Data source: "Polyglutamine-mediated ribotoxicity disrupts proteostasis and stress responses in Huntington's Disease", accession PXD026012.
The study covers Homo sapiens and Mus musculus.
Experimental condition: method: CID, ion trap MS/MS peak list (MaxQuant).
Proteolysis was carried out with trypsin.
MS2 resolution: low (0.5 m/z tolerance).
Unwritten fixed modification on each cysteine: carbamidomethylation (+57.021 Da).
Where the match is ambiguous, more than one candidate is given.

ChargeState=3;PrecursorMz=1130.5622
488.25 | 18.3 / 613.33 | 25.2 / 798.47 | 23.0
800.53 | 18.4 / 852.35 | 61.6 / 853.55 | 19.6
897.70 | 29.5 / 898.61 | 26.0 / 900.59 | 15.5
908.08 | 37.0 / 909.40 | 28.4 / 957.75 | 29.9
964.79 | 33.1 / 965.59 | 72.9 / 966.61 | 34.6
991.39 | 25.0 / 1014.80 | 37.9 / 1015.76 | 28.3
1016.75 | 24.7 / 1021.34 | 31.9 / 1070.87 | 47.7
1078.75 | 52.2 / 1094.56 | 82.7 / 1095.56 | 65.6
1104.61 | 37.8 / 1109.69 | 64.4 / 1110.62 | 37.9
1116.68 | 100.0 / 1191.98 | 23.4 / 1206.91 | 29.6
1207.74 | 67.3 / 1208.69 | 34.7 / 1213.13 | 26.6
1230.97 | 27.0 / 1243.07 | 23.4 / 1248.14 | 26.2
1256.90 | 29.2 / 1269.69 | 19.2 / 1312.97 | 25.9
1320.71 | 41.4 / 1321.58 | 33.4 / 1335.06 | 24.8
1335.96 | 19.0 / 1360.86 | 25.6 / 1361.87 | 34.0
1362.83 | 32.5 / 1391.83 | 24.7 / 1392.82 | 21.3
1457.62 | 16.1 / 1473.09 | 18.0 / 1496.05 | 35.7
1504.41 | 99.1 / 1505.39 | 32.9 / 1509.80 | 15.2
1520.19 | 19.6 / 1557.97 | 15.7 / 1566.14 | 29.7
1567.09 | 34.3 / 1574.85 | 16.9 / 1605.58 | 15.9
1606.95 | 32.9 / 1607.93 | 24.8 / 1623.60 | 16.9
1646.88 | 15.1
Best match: IVKPNGEK[Carbamyl]PDEFESGISQALLELEM[Oxidation]NSDLK [doubtful] / IVK[Carbamyl]PNGEKPDEFESGISQALLELEM[Oxidation]NSDLK [doubtful]
Positional isomers that this scan does not fully resolve.
Measured neutral mass: 3388.665 Da
Matched peaks (first sequence): {"852.35": "y7", "965.59": "y8", "966.61": "y8+i", "1070.87": "y19(2+)", "1094.56": "y9", "1095.56": "y9+i", "1207.74": "y10", "1208.69": "y10+i", "1213.13": "b22(2+)", "1269.69": "b23(2+)", "1320.71": "y11", "1321.58": "y11+i", "1391.83": "y12", "1392.82": "y12+i", "1509.80": "b13-NH3", "1566.14": "b28(2+)", "1606.95": "y14", "1607.93": "y14+i"}